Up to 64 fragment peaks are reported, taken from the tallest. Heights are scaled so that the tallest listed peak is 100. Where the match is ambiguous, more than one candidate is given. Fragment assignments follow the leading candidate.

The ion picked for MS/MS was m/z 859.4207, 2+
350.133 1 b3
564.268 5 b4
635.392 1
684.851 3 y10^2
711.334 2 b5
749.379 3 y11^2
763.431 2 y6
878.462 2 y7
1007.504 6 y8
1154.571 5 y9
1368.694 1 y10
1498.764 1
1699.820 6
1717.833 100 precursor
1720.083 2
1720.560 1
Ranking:
1. YGEK[hydroxyisobutyryl]FEDENFILK (90%)
PTMs: hydroxyisobutyrylation on K4
Formula: C80H116N16O26
Precursor error: +1.3 ppm
Matched intensity: 92%
Bonds covered: 6 of 12
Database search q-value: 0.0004
Neutral mass: 1716.827 Da
Stretches of unproven order: Y1-G2, E8-K13

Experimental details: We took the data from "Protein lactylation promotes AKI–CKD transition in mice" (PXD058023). Derived from Mus musculus. Sample conditions: material: kidney. Proteins were cut into peptides with trypsin. Data were collected on timsTOF Pro. Fragment m/z values are singly charged equivalents where a charge could be assigned, and as recorded otherwise.